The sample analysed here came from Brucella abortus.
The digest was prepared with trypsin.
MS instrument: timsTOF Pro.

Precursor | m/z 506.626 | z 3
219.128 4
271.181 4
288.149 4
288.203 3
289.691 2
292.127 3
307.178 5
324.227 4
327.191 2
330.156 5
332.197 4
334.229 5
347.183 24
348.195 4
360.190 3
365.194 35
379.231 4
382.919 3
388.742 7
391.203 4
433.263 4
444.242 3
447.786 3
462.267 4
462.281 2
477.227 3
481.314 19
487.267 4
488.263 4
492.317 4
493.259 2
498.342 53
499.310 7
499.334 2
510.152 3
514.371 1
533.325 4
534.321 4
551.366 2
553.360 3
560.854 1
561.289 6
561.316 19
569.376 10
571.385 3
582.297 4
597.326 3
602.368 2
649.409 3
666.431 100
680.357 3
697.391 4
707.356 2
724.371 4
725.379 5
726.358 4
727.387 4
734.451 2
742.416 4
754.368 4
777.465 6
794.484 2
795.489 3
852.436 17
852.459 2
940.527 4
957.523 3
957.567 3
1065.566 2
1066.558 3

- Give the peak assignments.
  288.203: y_2, 498.342: y_4, 569.376: y_5, 666.431: y_6, 794.484: y_7, 957.567: y_8, 365.194: b_3, 561.316: b_5, 724.371: b_6, 852.436: b_7, 271.181: y_2-NH3, 481.314: y_4-NH3, 649.409: y_6-NH3, 777.465: y_7-NH3, 940.527: y_8-NH3, 219.128: b_2-H2O, 347.183: b_3-H2O, 444.242: b_4-H2O, 707.356: b_6-NH3, 292.127: internal-YQ, 324.227: internal-PII, 360.190: internal-PVY, 379.231: internal-PAPI, 492.317: internal-PAPII

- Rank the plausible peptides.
  HVQPVYQPAPIIR
Certainty: 0.99
Not ruled out: none in contention

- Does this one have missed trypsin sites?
  There are none.